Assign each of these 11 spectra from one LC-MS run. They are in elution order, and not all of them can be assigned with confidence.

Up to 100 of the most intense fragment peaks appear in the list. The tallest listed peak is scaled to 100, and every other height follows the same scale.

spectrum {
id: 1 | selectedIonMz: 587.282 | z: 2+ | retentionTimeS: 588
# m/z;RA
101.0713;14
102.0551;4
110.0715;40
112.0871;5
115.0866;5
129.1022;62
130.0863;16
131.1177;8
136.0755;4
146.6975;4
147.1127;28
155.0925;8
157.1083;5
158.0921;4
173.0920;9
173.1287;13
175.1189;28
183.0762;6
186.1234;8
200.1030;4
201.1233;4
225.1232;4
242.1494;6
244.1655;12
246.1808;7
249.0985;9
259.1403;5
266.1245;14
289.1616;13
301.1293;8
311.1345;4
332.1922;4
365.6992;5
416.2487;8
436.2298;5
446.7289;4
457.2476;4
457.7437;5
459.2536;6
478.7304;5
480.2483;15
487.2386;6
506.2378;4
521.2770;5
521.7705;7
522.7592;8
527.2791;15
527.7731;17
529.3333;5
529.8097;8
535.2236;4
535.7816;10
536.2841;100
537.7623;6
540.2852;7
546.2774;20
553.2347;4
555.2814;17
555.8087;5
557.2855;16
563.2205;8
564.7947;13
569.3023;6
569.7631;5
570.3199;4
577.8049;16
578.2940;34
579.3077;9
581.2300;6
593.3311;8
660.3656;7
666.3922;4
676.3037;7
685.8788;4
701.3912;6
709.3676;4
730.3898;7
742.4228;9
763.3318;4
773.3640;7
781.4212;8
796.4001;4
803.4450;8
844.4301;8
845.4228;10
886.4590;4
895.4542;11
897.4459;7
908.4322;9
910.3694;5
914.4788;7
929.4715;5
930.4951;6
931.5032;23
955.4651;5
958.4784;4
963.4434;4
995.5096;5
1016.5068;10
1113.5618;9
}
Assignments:
Q immonium: 101.0713
a1: 102.0551
H immonium: 110.0715
y1-H2O: 129.1022
y1-NH3: 130.0863
y1: 147.1127
a2: 173.0920
b2-H2O: 183.0762
y2: 246.1808
b3-H2O: 311.1345
y6++: 365.6992
y4-CH4SO: 416.2487
y8-NH3++: 478.7304
y4: 480.2483
y8++: 487.2386
y9++: 522.7592
y5-CH4SO: 529.3333
a5: 553.2347
precursor-CH4SO++: 555.2814
b5-H2O: 563.2205
b5: 581.2300
y5: 593.3311
y6-CH4SO: 666.3922
b6-H2O: 676.3037
y6: 730.3898
b7-H2O: 763.3318
y7-CH4SO: 781.4212
y7: 845.4228
b8-H2O: 910.3694
y8-H2O: 955.4651
Top candidate: EAQN(deam)HISM(ox)VK (moderate, 80%); else EAQ(deam)NHISM(ox)VK (very low, 15%)
Too few site-determining ions to place the modification firmly.

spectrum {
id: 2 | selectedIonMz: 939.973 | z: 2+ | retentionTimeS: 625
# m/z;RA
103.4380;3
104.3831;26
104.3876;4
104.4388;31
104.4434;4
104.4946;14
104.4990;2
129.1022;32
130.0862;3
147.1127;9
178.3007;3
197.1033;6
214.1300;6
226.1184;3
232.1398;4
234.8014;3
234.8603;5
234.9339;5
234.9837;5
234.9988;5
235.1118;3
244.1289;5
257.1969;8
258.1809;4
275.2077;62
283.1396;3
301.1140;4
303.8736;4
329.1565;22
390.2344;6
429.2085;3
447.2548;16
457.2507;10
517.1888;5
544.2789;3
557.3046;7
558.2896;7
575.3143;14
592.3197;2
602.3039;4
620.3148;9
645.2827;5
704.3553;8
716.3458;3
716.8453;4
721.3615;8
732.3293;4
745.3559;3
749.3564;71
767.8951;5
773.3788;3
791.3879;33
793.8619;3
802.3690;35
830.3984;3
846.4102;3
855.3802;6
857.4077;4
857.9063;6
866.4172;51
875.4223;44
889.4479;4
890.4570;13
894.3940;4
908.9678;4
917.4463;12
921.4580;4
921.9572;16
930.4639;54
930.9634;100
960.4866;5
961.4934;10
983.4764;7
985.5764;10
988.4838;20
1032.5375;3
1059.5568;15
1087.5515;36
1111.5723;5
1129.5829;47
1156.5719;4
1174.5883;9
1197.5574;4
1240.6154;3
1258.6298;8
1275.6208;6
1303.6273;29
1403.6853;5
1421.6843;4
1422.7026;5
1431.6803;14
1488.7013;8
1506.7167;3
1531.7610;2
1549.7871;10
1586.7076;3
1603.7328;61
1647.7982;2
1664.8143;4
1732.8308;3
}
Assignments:
y1-H2O: 129.1022
y1-NH3: 130.0862
y1: 147.1127
y2-H2O: 257.1969
y2-NH3: 258.1809
y2: 275.2077
y3: 390.2344
y5-H2O: 602.3039
y5: 620.3148
b6: 716.3458
b14-NH3++: 793.8619
b14++: 802.3690
b7: 830.3984
b15-H2O++: 857.4077
b15-NH3++: 857.9063
b15++: 866.4172
precursor-H2O++: 930.4639
precursor-NH3++: 930.9634
b11-H2O: 1240.6154
b11: 1258.6298
b13: 1488.7013
b14-NH3: 1586.7076
b14: 1603.7328
Top candidate: EEIRTSNEVTVETDKK as its M+1 isotope (very low, 35%); else something unlisted (moderate, 65%)

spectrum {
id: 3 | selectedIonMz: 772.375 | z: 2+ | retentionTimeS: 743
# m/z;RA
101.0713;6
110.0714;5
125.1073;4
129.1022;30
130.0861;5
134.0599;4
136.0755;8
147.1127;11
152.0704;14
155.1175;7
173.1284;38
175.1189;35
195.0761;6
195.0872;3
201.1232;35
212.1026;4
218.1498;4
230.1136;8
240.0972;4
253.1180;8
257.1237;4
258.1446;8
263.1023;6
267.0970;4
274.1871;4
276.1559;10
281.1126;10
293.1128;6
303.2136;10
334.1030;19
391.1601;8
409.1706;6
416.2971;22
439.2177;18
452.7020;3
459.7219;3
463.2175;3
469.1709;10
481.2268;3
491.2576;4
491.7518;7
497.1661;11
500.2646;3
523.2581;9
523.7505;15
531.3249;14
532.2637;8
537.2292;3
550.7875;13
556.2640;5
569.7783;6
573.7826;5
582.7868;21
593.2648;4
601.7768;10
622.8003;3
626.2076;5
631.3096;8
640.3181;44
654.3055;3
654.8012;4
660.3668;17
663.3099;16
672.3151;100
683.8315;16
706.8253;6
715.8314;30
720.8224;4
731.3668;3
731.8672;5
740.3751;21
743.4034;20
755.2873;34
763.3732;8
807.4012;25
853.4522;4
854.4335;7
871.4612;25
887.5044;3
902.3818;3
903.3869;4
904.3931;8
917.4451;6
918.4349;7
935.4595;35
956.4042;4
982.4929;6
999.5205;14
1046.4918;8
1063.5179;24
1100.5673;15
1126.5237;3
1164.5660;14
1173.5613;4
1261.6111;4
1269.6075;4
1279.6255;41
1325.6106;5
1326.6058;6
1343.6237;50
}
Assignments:
Q immonium: 101.0713
Y immonium: 136.0755
a2: 173.1284
y1: 175.1189
b2: 201.1232
y2: 303.2136
y3: 416.2971
y4: 531.3249
y5: 660.3668
y10-H2O++: 663.3099
y10++: 672.3151
y11-H2O++: 706.8253
y11++: 715.8314
precursor-H2O++: 763.3732
y10-H2O: 1325.6106
y10-NH3: 1326.6058
y10: 1343.6237
Top candidate: LSYTQQM(diox)EDLKR (high, 85%); else something unlisted (very low, 15%)

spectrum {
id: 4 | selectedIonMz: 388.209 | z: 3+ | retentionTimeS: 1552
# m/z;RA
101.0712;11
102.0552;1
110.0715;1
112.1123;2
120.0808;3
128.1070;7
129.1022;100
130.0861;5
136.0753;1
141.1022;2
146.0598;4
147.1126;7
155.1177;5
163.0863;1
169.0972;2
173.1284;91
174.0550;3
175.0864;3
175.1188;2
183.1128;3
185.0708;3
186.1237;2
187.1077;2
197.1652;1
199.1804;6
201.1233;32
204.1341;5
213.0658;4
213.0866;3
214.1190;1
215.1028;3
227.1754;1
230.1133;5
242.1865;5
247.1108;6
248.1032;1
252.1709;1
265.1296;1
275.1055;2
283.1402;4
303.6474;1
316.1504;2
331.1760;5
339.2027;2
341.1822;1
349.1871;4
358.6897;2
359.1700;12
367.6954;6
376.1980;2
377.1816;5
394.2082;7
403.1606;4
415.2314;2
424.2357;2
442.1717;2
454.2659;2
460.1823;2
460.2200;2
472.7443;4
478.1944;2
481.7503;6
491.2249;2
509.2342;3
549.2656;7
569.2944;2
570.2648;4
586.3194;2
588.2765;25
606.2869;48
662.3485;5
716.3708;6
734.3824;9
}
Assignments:
y1-H2O: 129.1022
y1-NH3: 130.0861
y1: 147.1126
a2: 173.1284
b2-H2O: 183.1128
y2-H2O: 186.1237
y2-NH3: 187.1077
b2: 201.1233
y2: 204.1341
int. PD: 213.0866
int. VD: 215.1028
int. LK: 242.1865
int. W(kyn)G: 248.1032
y5++: 303.6474
b3: 316.1504
int. KPD: 341.1822
y6-H2O++: 358.6897
y6++: 367.6954
y3-H2O: 376.1980
y3-NH3: 377.1816
y3: 394.2082
int. PDW(kyn): 403.1606
y7-H2O++: 415.2314
y7++: 424.2357
int. DLKP: 454.2659
int. PDW(kyn)G: 460.1823
y8-H2O++: 472.7443
y8++: 481.7503
y4-H2O: 491.2249
y4: 509.2342
y5-H2O: 588.2765
y5: 606.2869
y6-H2O: 716.3708
y6: 734.3824
Top candidate: TVDLKPDW(kyn)GK (high, 90%)

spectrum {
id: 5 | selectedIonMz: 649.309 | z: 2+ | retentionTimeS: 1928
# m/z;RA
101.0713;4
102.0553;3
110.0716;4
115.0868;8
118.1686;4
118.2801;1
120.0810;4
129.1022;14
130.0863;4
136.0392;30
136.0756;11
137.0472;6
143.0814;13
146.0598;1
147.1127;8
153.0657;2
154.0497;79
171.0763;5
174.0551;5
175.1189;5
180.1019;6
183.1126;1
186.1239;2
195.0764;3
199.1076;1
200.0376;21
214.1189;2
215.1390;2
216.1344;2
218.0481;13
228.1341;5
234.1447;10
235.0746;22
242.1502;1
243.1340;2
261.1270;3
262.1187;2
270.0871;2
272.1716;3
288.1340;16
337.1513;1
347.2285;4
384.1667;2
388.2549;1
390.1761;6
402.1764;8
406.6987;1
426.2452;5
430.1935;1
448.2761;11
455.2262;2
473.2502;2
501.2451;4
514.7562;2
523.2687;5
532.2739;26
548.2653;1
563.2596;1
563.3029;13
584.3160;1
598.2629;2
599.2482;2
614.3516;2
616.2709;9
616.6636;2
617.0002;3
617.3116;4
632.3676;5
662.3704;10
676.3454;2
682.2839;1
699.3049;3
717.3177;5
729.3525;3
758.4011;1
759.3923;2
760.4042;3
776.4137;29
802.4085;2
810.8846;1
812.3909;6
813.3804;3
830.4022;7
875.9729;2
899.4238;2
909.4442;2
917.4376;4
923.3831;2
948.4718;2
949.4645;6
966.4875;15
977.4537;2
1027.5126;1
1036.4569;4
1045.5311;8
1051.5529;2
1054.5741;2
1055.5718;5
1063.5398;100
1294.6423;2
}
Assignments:
y1-H2O: 129.1022
y1-NH3: 130.0863
y1: 147.1127
b2-CH4SO: 171.0763
y2-H2O: 216.1344
y2: 234.1447
b2: 235.0746
y3: 347.2285
int. PW(kyn)N: 402.1764
int. NVDT: 430.1935
y4: 448.2761
int. PW(kyn)NV: 501.2451
y9-H2O++: 523.2687
y9++: 532.2739
y5: 563.3029
int. PW(kyn)NVD: 616.2709
precursor-CH4SO++: 617.3116
y6: 662.3704
int. PW(kyn)NVDT: 717.3177
y7-H2O: 758.4011
y7-NH3: 759.3923
y7: 776.4137
y8-H2O: 948.4718
y8-NH3: 949.4645
y8: 966.4875
y9-H2O: 1045.5311
y9: 1063.5398
Top candidate: SM(ox)PW(kyn)NVDTLSK (high, 90%)

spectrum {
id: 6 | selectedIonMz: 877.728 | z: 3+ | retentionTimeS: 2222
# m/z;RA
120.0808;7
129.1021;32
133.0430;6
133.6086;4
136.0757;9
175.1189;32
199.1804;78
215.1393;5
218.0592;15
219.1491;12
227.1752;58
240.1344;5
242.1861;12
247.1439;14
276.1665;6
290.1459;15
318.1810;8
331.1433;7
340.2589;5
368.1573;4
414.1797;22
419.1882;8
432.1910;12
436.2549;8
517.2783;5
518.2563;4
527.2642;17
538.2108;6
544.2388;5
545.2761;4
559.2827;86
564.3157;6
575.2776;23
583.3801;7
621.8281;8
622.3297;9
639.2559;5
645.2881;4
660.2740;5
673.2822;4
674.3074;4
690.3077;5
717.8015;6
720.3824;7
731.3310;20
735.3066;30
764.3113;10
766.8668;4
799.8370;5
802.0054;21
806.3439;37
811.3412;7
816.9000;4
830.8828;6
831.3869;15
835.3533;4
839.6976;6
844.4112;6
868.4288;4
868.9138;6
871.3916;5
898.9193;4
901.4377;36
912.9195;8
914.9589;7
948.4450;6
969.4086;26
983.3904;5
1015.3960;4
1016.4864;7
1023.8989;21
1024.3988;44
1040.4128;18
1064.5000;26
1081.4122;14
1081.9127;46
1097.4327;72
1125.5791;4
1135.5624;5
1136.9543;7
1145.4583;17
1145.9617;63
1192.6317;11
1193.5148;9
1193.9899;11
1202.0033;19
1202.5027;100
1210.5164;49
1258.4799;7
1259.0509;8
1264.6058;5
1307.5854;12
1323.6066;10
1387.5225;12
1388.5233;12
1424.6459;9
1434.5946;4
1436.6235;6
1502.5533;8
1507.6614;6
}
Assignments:
C(cam) immonium: 133.0430
Y immonium: 136.0757
y1: 175.1189
a2: 199.1804
b2: 227.1752
y2: 290.1459
b3: 340.2589
y6++: 368.1573
y3: 419.1882
y4: 518.2563
b9++: 564.3157
y5: 575.2776
b5: 583.3801
b10++: 621.8281
b10++ 13C: 622.3297
y6: 735.3066
y7: 806.3439
b13++: 830.8828
b13++ 13C: 831.3869
precursor-NH3+++: 871.3916
y8: 969.4086
y16++: 1023.8989
y16++ 13C: 1024.3988
y17++: 1081.4122
y17++ 13C: 1081.9127
y18-NH3++: 1136.9543
y18++: 1145.4583
y18++ 13C: 1145.9617
y19++: 1202.0033
y19++ 13C: 1202.5027
y10: 1258.4799
y11: 1387.5225
y11 13C: 1388.5233
y12: 1502.5533
Top candidate: LIIKDC(cam)RLDDEC(cam)EYAC(cam)GVEDR as its M+2 isotope (very high, 99%)

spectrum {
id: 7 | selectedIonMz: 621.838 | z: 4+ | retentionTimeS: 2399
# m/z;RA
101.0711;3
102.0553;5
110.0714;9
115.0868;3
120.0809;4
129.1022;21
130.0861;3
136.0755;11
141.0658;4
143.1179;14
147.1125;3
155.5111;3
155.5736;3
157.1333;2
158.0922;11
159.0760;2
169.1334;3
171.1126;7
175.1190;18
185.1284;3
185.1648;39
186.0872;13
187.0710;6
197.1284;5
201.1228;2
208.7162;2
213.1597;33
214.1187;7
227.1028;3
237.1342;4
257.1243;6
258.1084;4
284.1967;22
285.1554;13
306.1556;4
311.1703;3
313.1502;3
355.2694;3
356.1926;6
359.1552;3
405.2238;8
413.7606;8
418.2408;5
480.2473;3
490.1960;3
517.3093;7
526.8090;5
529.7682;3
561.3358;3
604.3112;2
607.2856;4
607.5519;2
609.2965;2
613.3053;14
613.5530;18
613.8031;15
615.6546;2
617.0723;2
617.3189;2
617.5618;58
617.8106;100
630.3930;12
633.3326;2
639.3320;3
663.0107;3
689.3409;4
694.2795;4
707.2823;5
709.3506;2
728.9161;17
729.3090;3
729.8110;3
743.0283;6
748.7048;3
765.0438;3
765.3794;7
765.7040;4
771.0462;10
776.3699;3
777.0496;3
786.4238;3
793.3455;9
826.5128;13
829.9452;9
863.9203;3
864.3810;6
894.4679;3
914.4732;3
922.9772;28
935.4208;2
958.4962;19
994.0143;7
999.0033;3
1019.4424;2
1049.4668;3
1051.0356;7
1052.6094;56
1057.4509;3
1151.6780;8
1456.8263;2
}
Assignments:
E immonium: 102.0553
H immonium: 110.0714
int. AV-CO: 143.1179
int. LA-CO: 157.1333
y1-NH3: 158.0922
int. GE-CO: 159.0760
int. VP-CO: 169.1334
int. AV: 171.1126
y1: 175.1190
int. LA: 185.1284
a2: 185.1648
int. NA: 186.0872
int. GE: 187.0710
int. VP: 197.1284
b2: 213.1597
int. VN: 214.1187
int. PE: 227.1028
int. HV: 237.1342
int. NAA: 257.1243
int. AGE: 258.1084
b3: 284.1967
int. AVN: 285.1554
int. PAH: 306.1556
int. AVNA: 356.1926
int. PAHV: 405.2238
y7++: 413.7606
y3: 418.2408
y4: 517.3093
y9++: 526.8090
y17+++: 615.6546
y5: 630.3930
y18+++: 639.3320
y19+++: 663.0107
y13++: 728.9161
y14++: 786.4238
y7: 826.5128
y15++: 829.9452
y16++: 894.4679
y17-NH3++: 914.4732
y17++: 922.9772
y18++: 958.4962
y19++: 994.0143
y20++: 1051.0356
y9: 1052.6094
y10: 1151.6780
y13: 1456.8263
Top candidate: VLAVNAAGESDPAHVPEPVLVKDR as its M+1 isotope (very high, 99%)

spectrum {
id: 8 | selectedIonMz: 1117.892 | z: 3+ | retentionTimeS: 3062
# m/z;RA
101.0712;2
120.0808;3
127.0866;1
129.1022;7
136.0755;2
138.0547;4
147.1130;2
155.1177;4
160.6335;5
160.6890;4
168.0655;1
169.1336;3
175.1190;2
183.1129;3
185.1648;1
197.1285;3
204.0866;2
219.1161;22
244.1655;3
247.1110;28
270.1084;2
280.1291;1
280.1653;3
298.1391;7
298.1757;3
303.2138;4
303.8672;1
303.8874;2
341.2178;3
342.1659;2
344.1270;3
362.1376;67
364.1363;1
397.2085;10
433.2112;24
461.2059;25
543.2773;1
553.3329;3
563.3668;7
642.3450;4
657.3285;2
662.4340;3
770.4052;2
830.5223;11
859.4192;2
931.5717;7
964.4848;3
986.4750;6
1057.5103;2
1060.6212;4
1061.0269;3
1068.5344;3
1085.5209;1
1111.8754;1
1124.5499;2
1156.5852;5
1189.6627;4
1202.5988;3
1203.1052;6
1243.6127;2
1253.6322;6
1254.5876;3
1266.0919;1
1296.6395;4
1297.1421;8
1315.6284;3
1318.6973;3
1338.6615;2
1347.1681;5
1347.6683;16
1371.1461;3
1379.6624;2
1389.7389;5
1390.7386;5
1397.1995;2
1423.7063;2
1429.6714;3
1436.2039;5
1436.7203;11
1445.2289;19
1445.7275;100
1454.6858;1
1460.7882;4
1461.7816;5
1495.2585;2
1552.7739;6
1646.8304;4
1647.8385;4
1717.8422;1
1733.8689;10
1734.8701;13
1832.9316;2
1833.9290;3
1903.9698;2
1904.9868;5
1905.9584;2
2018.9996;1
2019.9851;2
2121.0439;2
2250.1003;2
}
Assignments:
Q immonium: 101.0712
F immonium: 120.0808
y1-H2O: 129.1022
y1: 147.1130
int. VP-CO: 169.1336
b2-CH4SO: 183.1129
int. VP: 197.1285
a2: 219.1161
b2: 247.1110
int. PVT-H2O: 280.1653
b3-CH4SO: 298.1391
int. PVT: 298.1757
y2: 303.2138
b3-H2O: 344.1270
b3: 362.1376
b4-CH4SO: 397.2085
a4: 433.2112
b4: 461.2059
int. PVTSTG: 543.2773
y4: 563.3668
b6: 657.3285
y5: 662.4340
y7: 830.5223
y8: 931.5717
y9: 1060.6212
y21++: 1124.5499
y10: 1189.6627
y23++: 1202.5988
y23++ 13C: 1203.1052
y25++: 1296.6395
y25++ 13C: 1297.1421
y11: 1318.6973
y26-NH3++: 1338.6615
y26++: 1347.1681
y26++ 13C: 1347.6683
y12: 1389.7389
y12 13C: 1390.7386
y28-H2O++: 1436.2039
y28-NH3++: 1436.7203
y28++: 1445.2289
y28++ 13C: 1445.7275
y13: 1460.7882
y13 13C: 1461.7816
b16-CH4SO: 1552.7739
y15: 1646.8304
y15 13C: 1647.8385
y16: 1733.8689
y16 13C: 1734.8701
y17: 1832.9316
y17 13C: 1833.9290
y18: 1903.9698
y18 13C: 1904.9868
y19: 2018.9996
Top candidate: M(ox)VDVPVTSTGVQTDAVSGEAAEEETPAVFIRK as its M+2 isotope (high, 90%); else M(ox)VDVPVTSTGVQ(deam)TDAVSGEAAEEETPAVFIRK as its M+1 isotope (very low, 5%)
Either deamidation, or the instrument picked a heavier isotope.

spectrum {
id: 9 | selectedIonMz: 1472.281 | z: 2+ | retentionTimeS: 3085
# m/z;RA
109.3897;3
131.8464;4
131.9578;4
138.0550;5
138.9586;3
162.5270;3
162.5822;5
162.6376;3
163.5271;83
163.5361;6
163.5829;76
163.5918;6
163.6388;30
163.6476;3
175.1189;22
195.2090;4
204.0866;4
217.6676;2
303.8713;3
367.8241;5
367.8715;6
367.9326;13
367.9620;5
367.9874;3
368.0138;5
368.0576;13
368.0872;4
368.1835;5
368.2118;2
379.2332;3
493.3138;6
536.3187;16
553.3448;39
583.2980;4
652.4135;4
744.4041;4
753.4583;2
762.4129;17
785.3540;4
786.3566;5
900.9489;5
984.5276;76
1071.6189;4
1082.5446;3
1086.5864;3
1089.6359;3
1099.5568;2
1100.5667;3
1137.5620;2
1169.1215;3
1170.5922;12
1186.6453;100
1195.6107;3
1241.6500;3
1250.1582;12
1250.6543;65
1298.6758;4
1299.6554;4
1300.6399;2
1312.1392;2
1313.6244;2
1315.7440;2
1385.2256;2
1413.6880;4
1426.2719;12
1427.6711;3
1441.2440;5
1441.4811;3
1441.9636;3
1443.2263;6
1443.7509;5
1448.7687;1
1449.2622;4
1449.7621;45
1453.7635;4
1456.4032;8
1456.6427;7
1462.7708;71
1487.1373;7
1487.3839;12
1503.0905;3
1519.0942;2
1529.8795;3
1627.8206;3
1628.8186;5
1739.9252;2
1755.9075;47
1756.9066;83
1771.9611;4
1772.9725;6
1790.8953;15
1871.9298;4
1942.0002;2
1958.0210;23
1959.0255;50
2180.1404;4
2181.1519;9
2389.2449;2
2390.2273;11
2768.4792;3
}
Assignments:
y1: 175.1189
int. PPAI: 379.2332
y5-NH3: 536.3187
y5: 553.3448
y6: 652.4135
b6-H2O: 744.4041
y7: 753.4583
b6: 762.4129
y9: 984.5276
b9: 1071.6189
y10: 1099.5568
y10 13C: 1100.5667
y11: 1170.5922
b10: 1186.6453
y22-NH3++: 1241.6500
y22++: 1250.1582
y22++ 13C: 1250.6543
y13: 1413.6880
precursor-NH3++: 1462.7708
y15: 1627.8206
y15 13C: 1628.8186
y16: 1755.9075
y16 13C: 1756.9066
b15: 1771.9611
b15 13C: 1772.9725
b17: 1958.0210
b17 13C: 1959.0255
y20: 2180.1404
y20 13C: 2181.1519
Top candidate: VTLEYRPVIDKTLNEADC(cam)ATVPPAIR as its M+2 isotope (very high, 99%)

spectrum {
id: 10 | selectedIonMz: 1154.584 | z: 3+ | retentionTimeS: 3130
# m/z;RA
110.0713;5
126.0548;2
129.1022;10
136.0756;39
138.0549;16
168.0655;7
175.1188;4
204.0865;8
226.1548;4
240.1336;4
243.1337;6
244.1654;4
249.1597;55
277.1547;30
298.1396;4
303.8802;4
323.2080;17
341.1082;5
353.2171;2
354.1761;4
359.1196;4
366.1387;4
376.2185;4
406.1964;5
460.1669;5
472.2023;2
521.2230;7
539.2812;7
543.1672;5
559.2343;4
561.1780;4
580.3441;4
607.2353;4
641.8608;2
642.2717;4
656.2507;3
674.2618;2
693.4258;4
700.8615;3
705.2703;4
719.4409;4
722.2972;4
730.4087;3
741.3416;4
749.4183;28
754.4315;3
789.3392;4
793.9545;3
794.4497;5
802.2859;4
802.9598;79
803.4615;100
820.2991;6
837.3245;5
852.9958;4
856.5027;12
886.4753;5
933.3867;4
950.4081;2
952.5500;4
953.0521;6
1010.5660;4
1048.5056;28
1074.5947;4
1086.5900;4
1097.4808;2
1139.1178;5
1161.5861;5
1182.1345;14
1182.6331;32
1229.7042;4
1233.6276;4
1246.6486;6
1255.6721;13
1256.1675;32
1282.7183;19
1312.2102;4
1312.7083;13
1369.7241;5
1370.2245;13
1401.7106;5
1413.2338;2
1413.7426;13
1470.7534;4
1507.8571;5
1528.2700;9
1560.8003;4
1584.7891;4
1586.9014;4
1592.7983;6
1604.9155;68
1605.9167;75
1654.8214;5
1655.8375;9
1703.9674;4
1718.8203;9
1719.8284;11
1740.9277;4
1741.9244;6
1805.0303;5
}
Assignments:
H immonium: 110.0713
y1-H2O: 129.1022
Y immonium: 136.0756
int. PK: 226.1548
int. LE: 243.1337
a2: 249.1597
b2: 277.1547
int. PPK: 323.2080
int. EDN-H2O: 341.1082
int. EDN: 359.1196
y3: 376.2185
b3: 406.1964
int. LEDN: 472.2023
b4: 521.2230
y4: 539.2812
y11++: 641.8608
b6-NH3: 705.2703
b6: 722.2972
y6: 749.4183
y13++: 754.4315
y14-H2O++: 793.9545
y14-NH3++: 794.4497
y14++: 802.9598
y14++ 13C: 803.4615
b7-NH3: 820.2991
b7: 837.3245
y7: 886.4753
b8-NH3: 933.3867
b8: 950.4081
y17++: 952.5500
y17++ 13C: 953.0521
y19++: 1074.5947
y9: 1086.5900
b9: 1097.4808
y20++: 1139.1178
y21++: 1182.6331
y22++: 1256.1675
y11: 1282.7183
y23++: 1312.7083
y24++: 1370.2245
y25++: 1413.7426
y26++: 1470.7534
y13: 1507.8571
y27++: 1528.2700
y14-H2O: 1586.9014
y28++: 1592.7983
y14: 1604.9155
y14 13C: 1605.9167
y15: 1703.9674
y16: 1805.0303
Top candidate: YLEDNSDLFSEQ(deam)DVTVPPKPVSLHPLYQTK as its M+1 isotope (low, 45%); else YLEDNSDLFSEQDVTVPPKPVSLHPLYQTK as its M+2 isotope (low, 45%)
Either deamidation, or the instrument picked a heavier isotope.

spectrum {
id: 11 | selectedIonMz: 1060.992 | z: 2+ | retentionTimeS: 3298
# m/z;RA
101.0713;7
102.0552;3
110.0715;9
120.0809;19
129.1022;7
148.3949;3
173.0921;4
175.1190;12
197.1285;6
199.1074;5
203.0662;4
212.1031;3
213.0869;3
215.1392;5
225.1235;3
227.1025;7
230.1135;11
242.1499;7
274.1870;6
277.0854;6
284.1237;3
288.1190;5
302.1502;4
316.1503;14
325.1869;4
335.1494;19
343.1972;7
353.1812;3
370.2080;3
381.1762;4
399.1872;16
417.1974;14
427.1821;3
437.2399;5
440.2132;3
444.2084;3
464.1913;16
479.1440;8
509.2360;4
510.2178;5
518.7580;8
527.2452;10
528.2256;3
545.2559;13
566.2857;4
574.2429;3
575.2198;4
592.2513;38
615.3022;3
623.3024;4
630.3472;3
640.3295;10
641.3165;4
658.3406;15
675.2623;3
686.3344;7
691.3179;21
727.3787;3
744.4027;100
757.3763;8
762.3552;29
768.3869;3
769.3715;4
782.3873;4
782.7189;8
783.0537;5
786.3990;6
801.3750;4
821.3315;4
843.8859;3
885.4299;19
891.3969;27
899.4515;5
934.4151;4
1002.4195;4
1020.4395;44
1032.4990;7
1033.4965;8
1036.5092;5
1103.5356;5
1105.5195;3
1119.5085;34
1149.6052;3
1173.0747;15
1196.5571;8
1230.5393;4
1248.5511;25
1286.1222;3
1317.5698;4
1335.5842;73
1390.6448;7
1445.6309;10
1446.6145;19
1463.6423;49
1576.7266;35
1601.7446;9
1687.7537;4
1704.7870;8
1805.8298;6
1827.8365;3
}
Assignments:
Q immonium: 101.0713
E immonium: 102.0552
y1: 175.1190
int. LT-H2O: 197.1285
b2: 203.0662
int. TQ-H2O: 212.1031
int. LT: 215.1392
int. TQ: 230.1135
int. QL: 242.1499
b3: 316.1503
int. LTQ-H2O: 325.1869
y2: 335.1494
int. LTQ: 343.1972
int. QLQ: 370.2080
b4-H2O: 399.1872
b4: 417.1974
int. QSEV: 444.2084
y3: 464.1913
b5-H2O: 527.2452
b5-NH3: 528.2256
b5: 545.2559
y4-H2O: 574.2429
y4-NH3: 575.2198
y4: 592.2513
a6: 630.3472
b6-H2O: 640.3295
b6-NH3: 641.3165
b6: 658.3406
y5: 691.3179
y6: 762.3552
b7-H2O: 768.3869
b7-NH3: 769.3715
b7: 786.3990
y14-H2O++: 843.8859
y7: 891.3969
y8: 1020.4395
y9: 1119.5085
y10-H2O: 1230.5393
y10: 1248.5511
y11-H2O: 1317.5698
y11: 1335.5842
y12-H2O: 1445.6309
y12-NH3: 1446.6145
y12: 1463.6423
y13: 1576.7266
y14-NH3: 1687.7537
y14: 1704.7870
y15: 1805.8298
Top candidate: SDLTQLQSEVEEAVQEC(cam)R (very high, 99%)

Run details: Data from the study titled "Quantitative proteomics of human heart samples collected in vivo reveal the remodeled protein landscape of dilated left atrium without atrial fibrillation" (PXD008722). This sample is of Homo sapiens origin. Deep label-free proteomics of cardiac biopsies taken during mitral valve surgery from patients with mitral valve regurgitation and dilated left atrium but no atrial fibrillation, comparing right atrium, left atrium and left ventricle. These runs cover only right atrial biopsies from three individuals, each pre-fractionated into 12 high-pH fractions. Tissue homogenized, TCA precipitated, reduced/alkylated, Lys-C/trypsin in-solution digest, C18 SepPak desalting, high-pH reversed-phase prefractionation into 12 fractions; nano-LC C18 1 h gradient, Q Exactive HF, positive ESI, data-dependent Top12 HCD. The digest was prepared with trypsin. Frag. method: HCD.